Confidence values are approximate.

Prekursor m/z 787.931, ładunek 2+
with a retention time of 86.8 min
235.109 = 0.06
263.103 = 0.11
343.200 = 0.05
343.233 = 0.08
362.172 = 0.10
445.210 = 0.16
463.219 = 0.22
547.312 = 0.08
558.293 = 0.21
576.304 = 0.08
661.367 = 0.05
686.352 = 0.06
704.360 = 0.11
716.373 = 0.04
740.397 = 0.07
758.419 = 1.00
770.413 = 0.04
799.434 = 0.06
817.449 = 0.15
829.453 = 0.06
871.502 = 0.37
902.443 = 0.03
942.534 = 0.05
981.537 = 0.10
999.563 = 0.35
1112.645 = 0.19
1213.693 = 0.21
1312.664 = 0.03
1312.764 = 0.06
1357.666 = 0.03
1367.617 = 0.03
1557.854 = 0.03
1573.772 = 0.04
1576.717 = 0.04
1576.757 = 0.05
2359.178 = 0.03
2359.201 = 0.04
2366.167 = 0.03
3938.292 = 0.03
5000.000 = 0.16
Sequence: DFVTLQLPNGFPVK, very high
PTMs: none
Calculated mass: 1573.8504 Da
Cleavages seen: 8 of 13
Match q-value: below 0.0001
Peak identities: 343.233 [y3], 661.367 [y6], 758.419 [y7], 871.502 [y8], 999.563 [y9], 1112.645 [y10], 1213.693 [y11], 1312.764 [y12], 263.103 [b2], 362.172 [b3], 463.219 [b4], 576.304 [b5], 704.360 [b6], 817.449 [b7], 445.210 [b4-H2O], 558.293 [b5-H2O], 686.352 [b6-H2O], 799.434 [b7-H2O], 1312.664 [b12-NH3], 235.109 [a2], 343.200 [internal TLQ]

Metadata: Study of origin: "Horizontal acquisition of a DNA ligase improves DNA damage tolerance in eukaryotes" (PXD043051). The biological material was derived from Adineta vaga. Recorded for this sample: material: whole animal soluble protein extract. The enzyme used for digestion was trypsin. Instrument of acquisition: timsTOF Pro.